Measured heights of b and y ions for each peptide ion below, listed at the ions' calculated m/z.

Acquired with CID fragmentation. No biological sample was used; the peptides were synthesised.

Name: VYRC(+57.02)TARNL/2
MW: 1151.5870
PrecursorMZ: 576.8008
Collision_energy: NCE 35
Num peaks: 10
402.246 7 y3
419.240 29 b3
445.735 21 y7^2
454.232 100 b7^2
473.283 14 y4
511.253 50 b8^2
527.267 7 y8^2
734.361 64 y6
751.356 21 b6
890.463 29 y7

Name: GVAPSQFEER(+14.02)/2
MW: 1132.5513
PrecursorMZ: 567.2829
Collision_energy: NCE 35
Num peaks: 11
228.134 4 b3
318.177 1 y2
447.220 1 y3
453.719 100 y7^2
489.238 59 y8^2
540.278 2 b6
594.288 3 y4
722.347 1 y5
809.379 2 y6
906.432 23 y7
977.469 3 y8

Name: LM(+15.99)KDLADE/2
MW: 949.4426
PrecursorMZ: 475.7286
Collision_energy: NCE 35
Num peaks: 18
148.060 14 y1
261.127 16 b2
263.087 34 y2
309.170 2 b5^2
334.124 8 y3
344.689 2 b6^2
345.669 1 y6^2
389.222 3 b3
402.202 100 b7^2
419.187 10 y7^2
447.209 9 y4
504.249 4 b4
562.235 6 y5
617.333 12 b5
688.370 47 b6
690.330 76 y6
803.397 31 b7
837.366 18 y7

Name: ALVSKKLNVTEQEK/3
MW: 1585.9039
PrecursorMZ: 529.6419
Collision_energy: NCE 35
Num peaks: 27
185.128 5 b2
276.155 1 y2
284.197 2 b3
317.656 3 y5^2
371.229 3 b4
404.214 3 y3
424.211 3 y7^2
427.777 1 b8^2
477.311 100 b9^2
480.753 6 y8^2
499.324 3 b5
533.257 2 y4
544.801 4 y9^2
592.356 6 b11^2
608.848 7 y10^2
627.419 2 b6
634.304 12 y5
652.364 30 y11^2
656.385 4 b12^2
701.899 100 y12^2
720.906 5 b13^2
733.373 3 y6
740.503 1 b7
758.441 3 y13^2
847.416 4 y7
960.500 4 y8
1088.595 2 y9

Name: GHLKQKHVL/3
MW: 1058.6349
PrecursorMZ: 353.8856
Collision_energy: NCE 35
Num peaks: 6
195.088 6 b2
231.170 2 y2
308.172 100 b3
415.243 2 b7^2
433.285 9 y7^2
464.777 13 b8^2

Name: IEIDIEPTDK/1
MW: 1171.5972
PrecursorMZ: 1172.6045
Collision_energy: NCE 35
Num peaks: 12
363.187 3 y3
460.240 100 y4
471.245 10 b4
584.329 4 b5
589.283 18 y5
702.367 39 y6
713.372 17 b6
817.394 24 y7
911.472 4 b8
930.478 52 y8
1026.499 32 b9
1059.520 2 y9

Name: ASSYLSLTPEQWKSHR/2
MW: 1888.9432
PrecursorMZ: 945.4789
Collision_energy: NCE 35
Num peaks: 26
312.178 1 y2
399.210 6 y3
522.256 2 b5
527.305 4 y4
534.273 3 y8^2
584.797 2 y9^2
609.288 1 b6
641.339 2 y10^2
684.855 7 y11^2
713.384 6 y5
722.372 1 b7
741.397 5 y12^2
823.420 8 b8
841.443 9 y6
866.444 5 y14^2
909.960 2 y15^2
970.485 2 y7
1049.515 3 b10
1067.538 100 y8
1168.586 50 y9
1281.670 13 y10
1363.653 2 b12
1368.702 22 y11
1481.786 3 y12
1578.780 1 b14
1715.839 4 b15